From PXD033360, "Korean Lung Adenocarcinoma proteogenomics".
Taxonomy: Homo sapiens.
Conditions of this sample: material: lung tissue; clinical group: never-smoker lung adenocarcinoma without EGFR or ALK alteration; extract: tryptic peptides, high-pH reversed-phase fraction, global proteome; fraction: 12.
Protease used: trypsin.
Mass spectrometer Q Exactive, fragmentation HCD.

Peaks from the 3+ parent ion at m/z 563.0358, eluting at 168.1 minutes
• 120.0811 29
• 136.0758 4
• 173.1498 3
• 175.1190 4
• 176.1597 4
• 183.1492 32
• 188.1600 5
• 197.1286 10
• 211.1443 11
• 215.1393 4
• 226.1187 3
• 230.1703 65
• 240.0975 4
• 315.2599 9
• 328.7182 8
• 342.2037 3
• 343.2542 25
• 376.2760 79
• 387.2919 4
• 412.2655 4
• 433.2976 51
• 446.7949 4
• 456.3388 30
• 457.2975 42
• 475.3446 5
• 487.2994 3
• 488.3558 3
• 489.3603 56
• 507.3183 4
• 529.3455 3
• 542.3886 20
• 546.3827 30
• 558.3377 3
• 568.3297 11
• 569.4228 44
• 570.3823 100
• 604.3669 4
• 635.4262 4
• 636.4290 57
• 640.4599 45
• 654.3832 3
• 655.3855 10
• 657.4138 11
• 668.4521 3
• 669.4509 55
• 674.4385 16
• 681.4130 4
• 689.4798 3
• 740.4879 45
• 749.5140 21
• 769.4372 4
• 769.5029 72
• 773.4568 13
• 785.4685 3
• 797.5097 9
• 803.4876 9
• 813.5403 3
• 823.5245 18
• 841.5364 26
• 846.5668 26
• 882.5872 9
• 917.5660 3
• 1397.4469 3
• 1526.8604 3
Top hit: [TMT6plex]-LNLVATPLFLK[TMT6plex]
Conf.: 99%
Error: +0.4 ppm
Bond coverage: 10 of 10
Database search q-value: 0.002
Species: Homo sapiens
Identified fragments: imm F (120.0811); internal PL-CO (183.1492); internal PL (211.1443); whole tag (230.1703); a1 (315.2599); b1 (343.2542); y1 (376.2760); b2 (457.2975); y2 (489.3603); a3 (542.3886); b3 (570.3823); y3 (636.4290); b4 (669.4509); b5 (740.4879); y4 (749.5140); a6 (813.5403); b6-H2O (823.5245); b6 (841.5364); y5 (846.5668)